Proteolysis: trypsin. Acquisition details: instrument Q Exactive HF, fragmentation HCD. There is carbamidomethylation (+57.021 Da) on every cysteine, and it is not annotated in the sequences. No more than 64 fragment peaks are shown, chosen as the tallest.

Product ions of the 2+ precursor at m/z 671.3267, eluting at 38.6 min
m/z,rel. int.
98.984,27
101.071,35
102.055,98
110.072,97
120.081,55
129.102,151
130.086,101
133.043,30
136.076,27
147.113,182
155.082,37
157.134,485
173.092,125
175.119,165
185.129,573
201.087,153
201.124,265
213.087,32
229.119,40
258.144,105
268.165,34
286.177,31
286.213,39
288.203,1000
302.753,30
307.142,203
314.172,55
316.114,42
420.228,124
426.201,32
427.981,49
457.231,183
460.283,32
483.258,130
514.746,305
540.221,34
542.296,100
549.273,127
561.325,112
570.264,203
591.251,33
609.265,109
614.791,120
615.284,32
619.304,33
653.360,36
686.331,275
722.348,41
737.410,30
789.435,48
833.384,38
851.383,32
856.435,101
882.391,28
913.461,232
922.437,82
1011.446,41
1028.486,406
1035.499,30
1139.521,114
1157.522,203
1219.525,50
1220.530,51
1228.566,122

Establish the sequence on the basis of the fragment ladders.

Precursor neutral mass is 1340.639 Da (m/z 671.3267, charge state 2+).

y series, read from the C-terminus, beginning at water plus a proton (19.018):
y1 147.113: +128.095 = K
y2 307.142: +160.029 = C(+57.02)
y3 420.228: +113.086 = L/I
y4 549.273: +129.045 = E
y5 686.331: +137.058 = H
y7 856.435: +170.104 = possibly A + V, or G + L/I (order not shown)
y8 913.461: +57.026 = G
y9 1028.486: +115.025 = perhaps D
y10 1157.522: +129.036 = E
y11 1228.566: +71.044 = A
Step from the last y ion to MH+: 113.08 = L/I

b ions read from the N-terminal end; the starting point is a proton (1.007):
b2 185.129: +184.122 = possibly A + L/I (order not shown)
b3 314.172: +129.043 = E
b ion 922.437: +608.265 = a stretch that the mass alone does not identify
Final b -> MH+ less water: 401.20 = a stretch that the mass alone does not identify

Sequence with mass gaps: LAE{115.025}G{170.104}HELCK. I and L are not distinguished.

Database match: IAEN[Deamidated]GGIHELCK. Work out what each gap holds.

- N[Deamidated]: calculated 115.027, observed 115.025
- GI: calculated 170.106, observed 170.104
Peptide mass: 1340.639 Da (calculated).

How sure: 99%
Ions assigned: y1 at 147.113, y2 at 307.142, y3 at 420.228, y4 at 549.273, y5 at 686.331, y7 at 856.435, y8 at 913.461, y8++ at 457.231, y9 at 1028.486, y9++ at 514.746, y10 at 1157.522, y11 at 1228.566, y11++ at 614.791, b2 at 185.129, b3 at 314.172, b9 at 922.437, y1-H2O at 129.102, y1-NH3 at 130.086, y10-H2O at 1139.521, y10-H2O++ at 570.264, a2 at 157.134, a3 at 286.177, internal AE-CO at 173.092, internal AE at 201.087, internal AEN[Deamidated] at 316.114, internal HELC at 540.221, imm(E) at 102.055, imm(H) at 110.072, imm(C(cam)) at 133.043